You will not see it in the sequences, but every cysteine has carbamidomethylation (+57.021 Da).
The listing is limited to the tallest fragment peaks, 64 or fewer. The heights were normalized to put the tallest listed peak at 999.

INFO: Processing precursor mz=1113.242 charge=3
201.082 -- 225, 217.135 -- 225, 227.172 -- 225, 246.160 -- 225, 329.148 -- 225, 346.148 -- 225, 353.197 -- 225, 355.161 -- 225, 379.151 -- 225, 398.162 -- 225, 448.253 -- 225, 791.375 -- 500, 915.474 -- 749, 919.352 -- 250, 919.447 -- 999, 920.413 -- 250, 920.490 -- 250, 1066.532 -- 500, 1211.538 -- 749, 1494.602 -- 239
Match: VLGVHIIGPNAGEMIAEAGLALEYGASTEDIAR
Match probability: 60%
Observed mass: 3336.704 Da
Interpreted peaks: {"919.447": "y9", "915.474": "b19²⁺", "1211.538": "y11", "791.375": "y7", "227.172": "int II", "246.160": "y2"}

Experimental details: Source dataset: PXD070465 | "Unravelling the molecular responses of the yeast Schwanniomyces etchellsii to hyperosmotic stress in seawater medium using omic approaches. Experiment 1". Sample details: organism: Schwanniomyces etchellsii; strain: CECT 11406; material: yeast cells. Peptides were generated by digestion with trypsin. Spectra were acquired on TripleTOF 6600+.